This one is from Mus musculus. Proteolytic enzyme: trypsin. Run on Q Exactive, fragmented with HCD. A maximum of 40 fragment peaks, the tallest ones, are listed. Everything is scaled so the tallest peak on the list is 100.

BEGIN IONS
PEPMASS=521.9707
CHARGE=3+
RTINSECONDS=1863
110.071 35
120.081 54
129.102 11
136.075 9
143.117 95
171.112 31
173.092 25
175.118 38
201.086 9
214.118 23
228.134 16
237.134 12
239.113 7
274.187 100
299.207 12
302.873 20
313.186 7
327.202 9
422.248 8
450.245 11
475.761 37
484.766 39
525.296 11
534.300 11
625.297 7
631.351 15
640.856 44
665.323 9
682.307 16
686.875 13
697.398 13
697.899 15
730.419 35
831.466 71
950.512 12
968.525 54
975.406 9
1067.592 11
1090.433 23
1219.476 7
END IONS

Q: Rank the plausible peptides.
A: GLLGGVVHTVQNTLR
Assignment confidence: confident, 99%

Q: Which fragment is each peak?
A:
m/z 143.117: a2
m/z 831.466: y7
m/z 968.525: y8
m/z 640.856: y12^2+
m/z 484.766: y8^2+
m/z 175.118: y1
m/z 475.761: y8-H2O^2+
m/z 730.419: y6
m/z 110.071: immonium H
m/z 171.112: b2
m/z 214.118: internal GGV
m/z 228.134: internal VQ
m/z 631.351: y5
m/z 697.899: y13^2+ isotope
m/z 697.398: y13^2+
m/z 686.875: b14-NH3^2+
m/z 950.512: y8-H2O
m/z 237.134: internal VH
m/z 1067.592: y9
m/z 534.300: y9^2+
m/z 525.296: y9-H2O^2+
m/z 327.202: internal LGGV
m/z 313.186: internal GGVV
m/z 239.113: internal HT

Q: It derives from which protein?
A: Perilipin-1 (Plin1, Q8CGN5), residues 332 to 346.

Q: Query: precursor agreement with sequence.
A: The calculated m/z is 521.9704, so the error is +0.6 ppm.

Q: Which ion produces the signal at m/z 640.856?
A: The ion y12^2+ gives the peak at m/z 640.856; it corresponds to the last 12 residues (GGVVHTVQNTLR), charge 2+.

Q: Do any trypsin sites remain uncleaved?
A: Missed cleavages: none.